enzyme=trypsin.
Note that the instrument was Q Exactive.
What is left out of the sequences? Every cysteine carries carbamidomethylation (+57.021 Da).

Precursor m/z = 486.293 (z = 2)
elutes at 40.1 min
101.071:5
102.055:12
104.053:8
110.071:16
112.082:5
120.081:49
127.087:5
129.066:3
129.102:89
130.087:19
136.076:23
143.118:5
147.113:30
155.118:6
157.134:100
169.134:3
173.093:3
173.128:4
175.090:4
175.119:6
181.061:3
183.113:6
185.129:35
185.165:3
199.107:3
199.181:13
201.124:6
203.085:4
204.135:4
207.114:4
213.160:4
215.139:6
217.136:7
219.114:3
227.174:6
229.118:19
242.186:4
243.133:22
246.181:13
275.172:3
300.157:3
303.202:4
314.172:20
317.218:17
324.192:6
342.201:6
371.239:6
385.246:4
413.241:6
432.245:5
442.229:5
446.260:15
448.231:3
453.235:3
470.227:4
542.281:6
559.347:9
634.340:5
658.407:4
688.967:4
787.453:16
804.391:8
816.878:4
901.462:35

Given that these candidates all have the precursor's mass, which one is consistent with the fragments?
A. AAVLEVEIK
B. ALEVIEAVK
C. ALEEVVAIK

B fits best.

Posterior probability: 99%
Ions assigned:
147.113	y1
246.181	y2
317.218	y3
446.260	y4
559.347	y5
658.407	y6
787.453	y7
185.129	b2
314.172	b3
413.241	b4
129.102	y1-H2O
130.087	y1-NH3
157.134	a2
385.246	a4
300.157	EAV internal
324.192	LEV-H2O internal
342.201	LEV internal
102.055	immonium E